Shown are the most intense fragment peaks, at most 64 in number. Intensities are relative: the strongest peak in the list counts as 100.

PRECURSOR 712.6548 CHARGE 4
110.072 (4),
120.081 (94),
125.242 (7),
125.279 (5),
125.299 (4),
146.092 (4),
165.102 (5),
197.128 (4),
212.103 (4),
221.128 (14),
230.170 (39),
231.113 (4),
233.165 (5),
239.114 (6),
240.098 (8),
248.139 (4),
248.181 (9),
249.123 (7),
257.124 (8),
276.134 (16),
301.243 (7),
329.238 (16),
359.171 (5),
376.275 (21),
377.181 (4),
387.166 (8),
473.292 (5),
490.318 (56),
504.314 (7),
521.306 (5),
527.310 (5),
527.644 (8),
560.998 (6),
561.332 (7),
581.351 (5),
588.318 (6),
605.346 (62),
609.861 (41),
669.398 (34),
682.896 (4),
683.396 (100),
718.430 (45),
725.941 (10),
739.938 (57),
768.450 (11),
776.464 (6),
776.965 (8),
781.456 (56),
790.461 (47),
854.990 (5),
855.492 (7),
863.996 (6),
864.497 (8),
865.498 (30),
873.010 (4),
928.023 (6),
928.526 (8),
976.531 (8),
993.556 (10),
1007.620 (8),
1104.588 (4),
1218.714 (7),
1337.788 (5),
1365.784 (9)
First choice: (tmt)-VPRPQVTPGGFLTFQQFLDNK(tmt)
Est. probability: 99%
Theoretical neutral mass: 2846.5849 Da; Error: +1.8 ppm; Intensity explained: 83%; Stretches of unproven order: P2-T7, P8-G9
Identified fragments: 120.081 is imm. F | 212.103 is internal-PGG | 221.128 is internal-TF-CO | 230.170 is whole tag | 231.113 is internal-TF-H2O | 248.139 is internal-FQ-CO | 249.123 is internal-TF | 257.124 is internal-QQ | 276.134 is internal-FQ | 301.243 is a1 | 329.238 is b1 | 359.171 is internal-PGGF | 376.275 is y1 | 377.181 is internal-TFQ | 473.292 is y2-NH3 | 490.318 is y2 | 504.314 is b7^2 | 581.351 is b9^2 | 588.318 is y3-NH3 | 605.346 is y3 | 609.861 is b10^2 | 683.396 is b11^2 | 718.430 is y4 | 739.938 is b12^2 | 781.456 is b13-H2O^2 | 790.461 is b13^2 | 854.990 is b14-H2O^2 | 855.492 is b14-H2O^2 iso1 | 863.996 is b14^2 | 864.497 is b14^2 iso1 | 865.498 is y5 | 928.023 is b15^2 | 928.526 is b15^2 iso1 | 976.531 is y6-NH3 | 993.556 is y6 | 1007.620 is b7 | 1104.588 is y7-NH3 | 1218.714 is b10 | 1337.788 is a11 | 1365.784 is b11

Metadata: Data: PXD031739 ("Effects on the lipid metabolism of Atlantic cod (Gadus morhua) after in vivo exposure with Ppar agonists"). Sample organism: Gadus morhua. Sample details: material: liver. Proteolysis was carried out with trypsin. Note that the data were acquired on Q Exactive with HCD fragmentation.